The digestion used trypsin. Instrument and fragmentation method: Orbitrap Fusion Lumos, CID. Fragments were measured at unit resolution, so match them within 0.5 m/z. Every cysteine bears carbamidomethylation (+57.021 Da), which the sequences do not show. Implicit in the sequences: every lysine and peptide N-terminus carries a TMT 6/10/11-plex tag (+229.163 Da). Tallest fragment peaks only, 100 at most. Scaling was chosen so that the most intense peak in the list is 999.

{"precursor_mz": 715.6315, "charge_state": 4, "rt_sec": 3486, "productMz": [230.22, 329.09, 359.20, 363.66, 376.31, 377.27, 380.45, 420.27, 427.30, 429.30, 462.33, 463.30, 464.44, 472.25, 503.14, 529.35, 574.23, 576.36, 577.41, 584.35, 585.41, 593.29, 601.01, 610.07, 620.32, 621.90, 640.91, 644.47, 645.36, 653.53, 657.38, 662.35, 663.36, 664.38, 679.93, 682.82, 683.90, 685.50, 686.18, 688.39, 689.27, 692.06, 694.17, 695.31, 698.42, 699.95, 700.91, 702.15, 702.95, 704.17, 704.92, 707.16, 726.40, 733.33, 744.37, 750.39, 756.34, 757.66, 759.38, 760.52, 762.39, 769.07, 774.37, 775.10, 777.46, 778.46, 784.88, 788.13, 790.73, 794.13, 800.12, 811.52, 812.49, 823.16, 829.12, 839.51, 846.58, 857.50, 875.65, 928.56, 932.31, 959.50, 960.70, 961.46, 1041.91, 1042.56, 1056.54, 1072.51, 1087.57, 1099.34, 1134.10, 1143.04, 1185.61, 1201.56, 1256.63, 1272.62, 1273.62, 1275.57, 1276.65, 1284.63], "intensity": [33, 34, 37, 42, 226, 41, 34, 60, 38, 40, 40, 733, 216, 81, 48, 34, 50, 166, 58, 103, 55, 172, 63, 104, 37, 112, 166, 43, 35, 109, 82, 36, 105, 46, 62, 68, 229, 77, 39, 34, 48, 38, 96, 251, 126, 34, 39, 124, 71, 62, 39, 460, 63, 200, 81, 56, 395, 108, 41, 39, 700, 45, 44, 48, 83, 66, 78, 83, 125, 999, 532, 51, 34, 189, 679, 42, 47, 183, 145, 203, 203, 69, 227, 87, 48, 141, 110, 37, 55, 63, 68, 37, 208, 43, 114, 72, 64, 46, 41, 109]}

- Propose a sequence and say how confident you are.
  * HAHLSQTTLSGGQSDLGYNSLSK, 99%

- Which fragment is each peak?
  376.31 y1; 377.27 y1 iso1; 420.27 b2-H2O; 463.30 y2; 464.44 y2 iso1; 576.36 y3; 577.41 y3 iso1; 610.07 b9^2; 621.90 b16^3; 640.91 b17^3; 653.53 b10^2; 663.36 y4; 664.38 y4 iso1; 688.39 b4; 695.31 b18^3; 733.33 b19^3; 762.39 b20^3; 774.37 b13^2; 777.46 y5; 800.12 b21^3; 829.12 b22^3; 875.65 b15^2; 928.56 y16^2; 932.31 b16^2; 960.70 b17^2; 1087.57 b8-H2O

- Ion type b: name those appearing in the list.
  b4, b9, b10, b13, b15, b16, b17, b18, b19, b20, b21 and b22.